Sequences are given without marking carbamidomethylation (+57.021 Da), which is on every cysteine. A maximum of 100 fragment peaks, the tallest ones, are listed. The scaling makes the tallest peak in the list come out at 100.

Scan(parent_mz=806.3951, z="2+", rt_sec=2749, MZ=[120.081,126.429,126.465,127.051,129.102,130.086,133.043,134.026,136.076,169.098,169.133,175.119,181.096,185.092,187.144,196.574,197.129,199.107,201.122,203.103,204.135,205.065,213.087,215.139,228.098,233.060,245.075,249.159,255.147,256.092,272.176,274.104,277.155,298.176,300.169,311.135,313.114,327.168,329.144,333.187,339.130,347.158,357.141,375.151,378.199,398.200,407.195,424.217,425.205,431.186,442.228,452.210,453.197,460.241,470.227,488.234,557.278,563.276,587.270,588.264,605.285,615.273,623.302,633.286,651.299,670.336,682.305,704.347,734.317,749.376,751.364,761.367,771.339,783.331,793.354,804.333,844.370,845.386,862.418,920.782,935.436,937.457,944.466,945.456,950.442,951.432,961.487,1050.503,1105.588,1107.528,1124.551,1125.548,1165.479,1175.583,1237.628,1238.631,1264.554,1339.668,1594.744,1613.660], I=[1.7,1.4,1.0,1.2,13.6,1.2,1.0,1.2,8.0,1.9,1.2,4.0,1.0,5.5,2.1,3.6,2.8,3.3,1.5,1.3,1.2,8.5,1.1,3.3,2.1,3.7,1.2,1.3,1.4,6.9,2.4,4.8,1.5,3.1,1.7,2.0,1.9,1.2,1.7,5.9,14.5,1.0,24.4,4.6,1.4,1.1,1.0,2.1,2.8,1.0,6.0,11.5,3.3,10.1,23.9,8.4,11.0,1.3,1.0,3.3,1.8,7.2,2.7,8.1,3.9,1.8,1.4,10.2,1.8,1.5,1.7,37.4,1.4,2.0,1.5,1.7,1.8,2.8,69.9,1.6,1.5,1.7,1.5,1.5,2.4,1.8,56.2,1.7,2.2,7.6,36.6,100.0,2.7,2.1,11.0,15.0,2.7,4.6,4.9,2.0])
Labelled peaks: [(175.119, "y1"), (333.187, "y3"), (557.278, "y5"), (704.347, "y6"), (761.367, "y7"), (862.418, "y8"), (961.487, "y9"), (1124.551, "y10"), (1237.628, "y11"), (274.104, "b3"), (375.151, "b4"), (488.234, "b5"), (651.299, "b6"), (845.386, "y8-17"), (944.466, "y9-17"), (1107.528, "y10-17"), (256.092, "b3-18"), (357.141, "b4-18"), (470.227, "b5-18"), (633.286, "b6-18"), (347.158, "a4"), (460.241, "a5"), (623.302, "a6"), (185.092, "TT-18 internal"), (187.144, "TL-28 internal"), (197.129, "TL-18 internal"), (201.122, "VT internal"), (203.103, "TT internal"), (215.139, "TL internal"), (249.159, "LY-28 internal"), (277.155, "LY internal"), (120.081, "imm F"), (136.076, "imm Y"), (1238.631, "y11+i")]
Proposed sequence: N[Deamidated]GTTLYVTGFSHGTR (95%)
Molecular formula: C70H106N20O24
Calculated mass: 1610.7689 Da
Matched intensity: 59%
Protein match: RRM domain-containing protein (SMACR_06168, A0A8S8ZZ02)
Residues: 4-18
Observed mass: 1610.776 Da
Residues whose order the peaks leave open: N1-T3, S11-H12, G13-T14

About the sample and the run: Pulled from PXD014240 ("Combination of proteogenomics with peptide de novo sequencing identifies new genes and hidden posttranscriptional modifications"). The sample was sourced from Sordaria macrospora. The proteins underwent trypsin digestion.